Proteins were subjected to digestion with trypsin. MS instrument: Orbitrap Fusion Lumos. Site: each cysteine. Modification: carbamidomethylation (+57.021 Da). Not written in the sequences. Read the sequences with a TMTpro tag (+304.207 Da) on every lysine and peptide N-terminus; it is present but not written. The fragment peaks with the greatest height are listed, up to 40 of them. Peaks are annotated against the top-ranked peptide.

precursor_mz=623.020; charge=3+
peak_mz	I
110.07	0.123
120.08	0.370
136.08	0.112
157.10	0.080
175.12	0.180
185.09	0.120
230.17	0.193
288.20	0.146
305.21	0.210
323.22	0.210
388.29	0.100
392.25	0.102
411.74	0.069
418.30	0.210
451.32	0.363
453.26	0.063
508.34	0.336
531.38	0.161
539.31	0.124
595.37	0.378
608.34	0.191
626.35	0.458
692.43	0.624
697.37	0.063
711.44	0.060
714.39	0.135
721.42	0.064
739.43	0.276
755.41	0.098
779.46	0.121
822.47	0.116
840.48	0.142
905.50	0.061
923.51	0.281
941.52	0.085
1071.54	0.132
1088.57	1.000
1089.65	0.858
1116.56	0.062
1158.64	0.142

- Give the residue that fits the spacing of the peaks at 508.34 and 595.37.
  gap=87.03; residue=serine (S); residue mass=87.03

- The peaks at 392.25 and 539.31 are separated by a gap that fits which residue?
  Taking the difference yields 147.06, in agreement with phenylalanine (F), residue mass 147.07.

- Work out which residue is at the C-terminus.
  K = lysine.

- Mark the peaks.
  immonium F = 120.08, SP-CO internal = 157.10, SP internal = 185.09, tag ion = 305.21, b1 = 392.25, y1 = 451.32, y2 = 508.34, b2 = 539.31, y3 = 595.37, b3-H2O = 608.34, b3 = 626.35, y4 = 692.43, a4 = 711.44, b4-H2O = 721.42, b4 = 739.43, y5 = 779.46, b5-H2O = 822.47, b5 = 840.48, b6-H2O = 923.51, b6 = 941.52

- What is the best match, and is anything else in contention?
  SFSLTTFSPSGK
How sure: 99%

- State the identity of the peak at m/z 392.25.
  m/z 392.25 is due to b1, that is, the first residue (S), charge 1+.

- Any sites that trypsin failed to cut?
  No.

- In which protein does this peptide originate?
  Proteasome subunit alpha type-2 (Psma2, P49722), residues 7 to 18.